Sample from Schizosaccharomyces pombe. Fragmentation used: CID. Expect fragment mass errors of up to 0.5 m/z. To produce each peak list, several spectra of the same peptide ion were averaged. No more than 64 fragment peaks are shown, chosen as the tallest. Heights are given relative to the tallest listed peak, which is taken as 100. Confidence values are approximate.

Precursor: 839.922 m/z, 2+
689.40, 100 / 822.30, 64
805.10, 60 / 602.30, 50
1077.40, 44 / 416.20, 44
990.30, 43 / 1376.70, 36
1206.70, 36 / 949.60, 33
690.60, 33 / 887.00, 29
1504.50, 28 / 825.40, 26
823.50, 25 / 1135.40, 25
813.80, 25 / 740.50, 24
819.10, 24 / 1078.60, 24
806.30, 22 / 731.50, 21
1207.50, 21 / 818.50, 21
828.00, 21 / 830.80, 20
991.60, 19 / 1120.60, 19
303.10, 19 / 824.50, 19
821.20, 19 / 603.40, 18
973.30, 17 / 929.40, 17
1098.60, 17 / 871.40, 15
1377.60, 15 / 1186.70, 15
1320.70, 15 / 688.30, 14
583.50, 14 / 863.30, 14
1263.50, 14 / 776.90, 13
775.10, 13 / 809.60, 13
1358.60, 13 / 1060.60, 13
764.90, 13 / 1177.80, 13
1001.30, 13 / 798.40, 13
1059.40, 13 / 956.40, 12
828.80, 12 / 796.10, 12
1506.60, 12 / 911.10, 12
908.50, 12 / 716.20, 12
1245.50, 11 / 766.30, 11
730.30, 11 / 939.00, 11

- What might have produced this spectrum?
  1) AQC[Carbamidomethyl]IEQLFSWLGAR 0.99

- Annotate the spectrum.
  303.10 y3; 416.20 y4; 602.30 y5 or b5; 689.40 y6; 690.60 y6 13C; 730.30 b6; 740.50 y12++; 825.40 b7-H2O; 830.80 prec-H2O++; 949.60 y8; 990.30 b8; 1059.40 b9-H2O or y9-H2O; 1060.60 y9-NH3 or b9-NH3; 1077.40 y9 or b9; 1206.70 y10; 1207.50 y10 13C; 1245.50 b10-H2O; 1263.50 b10; 1358.60 b11-H2O; 1376.70 b11; 1377.60 b11 13C; 1504.50 b13

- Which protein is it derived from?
  Dilute domain-containing protein SPAC25B8.08 (SPAC25B8.08, Q9UTB0), residues 324 to 337.